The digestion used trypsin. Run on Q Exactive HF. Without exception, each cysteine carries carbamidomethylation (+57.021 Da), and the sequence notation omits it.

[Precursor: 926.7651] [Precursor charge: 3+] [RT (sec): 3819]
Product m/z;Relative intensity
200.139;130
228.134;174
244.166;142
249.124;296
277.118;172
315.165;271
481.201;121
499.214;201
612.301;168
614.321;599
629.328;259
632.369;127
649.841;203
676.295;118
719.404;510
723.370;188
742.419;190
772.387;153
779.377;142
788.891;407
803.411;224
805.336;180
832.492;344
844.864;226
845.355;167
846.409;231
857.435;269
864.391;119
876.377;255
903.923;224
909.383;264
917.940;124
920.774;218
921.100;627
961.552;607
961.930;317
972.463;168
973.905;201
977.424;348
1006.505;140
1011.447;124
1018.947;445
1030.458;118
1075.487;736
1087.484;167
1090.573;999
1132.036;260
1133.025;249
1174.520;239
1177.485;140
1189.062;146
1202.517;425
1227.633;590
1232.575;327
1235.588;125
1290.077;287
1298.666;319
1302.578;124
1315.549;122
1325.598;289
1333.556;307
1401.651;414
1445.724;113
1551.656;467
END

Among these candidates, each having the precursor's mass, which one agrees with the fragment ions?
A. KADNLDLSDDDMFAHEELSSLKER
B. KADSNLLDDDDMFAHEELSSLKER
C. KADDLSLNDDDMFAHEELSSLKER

KADSNLLDDDDMFAHEELSSLKER (B). Count of matched b and y ions: 29 for A, 35 for B and 29 for C.

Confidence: very high
Peaks accounted for:
632.369 → y5
719.404 → y6
832.492 → y7
1090.573 → y9
1227.633 → y10
614.321 → y10^2+
1298.666 → y11
649.841 → y11^2+
1445.724 → y12
723.370 → y12^2+
788.891 → y13^2+
846.409 → y14^2+
903.923 → y15^2+
1018.947 → y17^2+
1075.487 → y18^2+
1132.036 → y19^2+
1189.062 → y20^2+
1232.575 → y21^2+
1290.077 → y22^2+
1325.598 → y23^2+
200.139 → b2
315.165 → b3
629.328 → b6
742.419 → b7
857.435 → b8
972.463 → b9
1087.484 → b10
1202.517 → b11
1333.556 → b12
1551.656 → b14
844.864 → b15^2+
909.383 → b16^2+
973.905 → b17^2+
1030.458 → b18^2+
1302.578 → b23^2+
499.214 → b5-17
612.301 → b6-17
1315.549 → b12-18
1174.520 → a11
920.774 → parent-18^3+
921.100 → parent-17^3+
228.134 → NL internal